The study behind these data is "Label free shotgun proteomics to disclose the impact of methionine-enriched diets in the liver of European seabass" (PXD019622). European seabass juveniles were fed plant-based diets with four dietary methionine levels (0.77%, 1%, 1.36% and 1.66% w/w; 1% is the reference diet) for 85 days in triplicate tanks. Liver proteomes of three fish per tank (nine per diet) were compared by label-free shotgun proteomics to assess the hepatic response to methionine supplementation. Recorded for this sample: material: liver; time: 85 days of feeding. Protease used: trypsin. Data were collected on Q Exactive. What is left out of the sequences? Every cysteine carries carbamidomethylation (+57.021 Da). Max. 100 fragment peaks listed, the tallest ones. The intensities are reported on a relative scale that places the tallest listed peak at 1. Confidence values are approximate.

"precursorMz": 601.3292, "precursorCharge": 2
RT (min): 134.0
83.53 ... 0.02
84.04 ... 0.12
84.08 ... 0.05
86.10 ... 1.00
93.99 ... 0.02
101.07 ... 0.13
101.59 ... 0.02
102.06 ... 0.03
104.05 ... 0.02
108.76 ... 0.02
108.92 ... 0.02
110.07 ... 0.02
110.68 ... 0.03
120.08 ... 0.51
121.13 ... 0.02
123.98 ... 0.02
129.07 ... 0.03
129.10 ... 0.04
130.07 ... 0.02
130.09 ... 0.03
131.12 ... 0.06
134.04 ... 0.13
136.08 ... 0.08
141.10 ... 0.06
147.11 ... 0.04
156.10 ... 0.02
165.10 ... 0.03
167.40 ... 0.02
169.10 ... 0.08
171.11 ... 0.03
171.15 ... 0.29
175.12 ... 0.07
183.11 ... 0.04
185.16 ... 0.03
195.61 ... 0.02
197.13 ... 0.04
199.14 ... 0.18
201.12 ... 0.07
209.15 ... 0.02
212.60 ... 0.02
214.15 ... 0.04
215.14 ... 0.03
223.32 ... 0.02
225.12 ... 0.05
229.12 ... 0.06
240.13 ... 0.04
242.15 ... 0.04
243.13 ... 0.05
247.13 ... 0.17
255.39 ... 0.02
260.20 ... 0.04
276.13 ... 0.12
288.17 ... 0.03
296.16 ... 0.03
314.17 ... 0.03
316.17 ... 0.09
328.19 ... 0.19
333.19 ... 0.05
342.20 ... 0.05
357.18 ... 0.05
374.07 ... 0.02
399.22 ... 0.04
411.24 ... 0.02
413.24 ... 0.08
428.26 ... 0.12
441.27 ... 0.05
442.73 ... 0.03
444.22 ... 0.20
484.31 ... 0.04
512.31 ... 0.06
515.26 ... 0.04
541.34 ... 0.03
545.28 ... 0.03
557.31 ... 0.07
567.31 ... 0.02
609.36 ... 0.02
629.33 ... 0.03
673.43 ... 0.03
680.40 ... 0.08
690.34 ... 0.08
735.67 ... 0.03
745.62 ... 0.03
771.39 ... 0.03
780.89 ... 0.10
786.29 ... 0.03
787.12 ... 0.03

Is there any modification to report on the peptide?
The answer is no.

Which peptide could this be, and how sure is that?
VVEIAPAFQLD - 0.99

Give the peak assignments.
immonium E-H2O at 84.04, immonium L/I at 86.10, immonium Q at 101.07, immonium E at 102.06, immonium F at 120.08, y1 at 134.04, internal AP-CO at 141.10, internal AP at 169.10, a2 at 171.15, b2 at 199.14, internal QL-CO at 214.15, internal EI-CO at 215.14, internal EI-H2O at 225.12, y2-H2O at 229.12, internal APA at 240.13, internal QL at 242.15, internal EI at 243.13, y2 at 247.13, internal FQ at 276.13, internal EIA-H2O at 296.16, internal EIA at 314.17, internal PAF at 316.17, b3 at 328.19, internal VEI at 342.20, y3-H2O at 357.18, internal VEIA at 413.24, b4 at 441.27, internal PAFQ at 444.22, a5 at 484.31, b5 at 512.31, internal PAFQL at 557.31, b6 at 609.36, b7 at 680.40, y6 at 690.34

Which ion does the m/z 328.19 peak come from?
m/z 328.19: b3, the first 3 residues (VVE), charge 1+.

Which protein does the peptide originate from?
Pyruvate carboxylase (LOC127379184, A0A8C4HME9), residues 292 to 302.

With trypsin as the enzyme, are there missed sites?
It has none.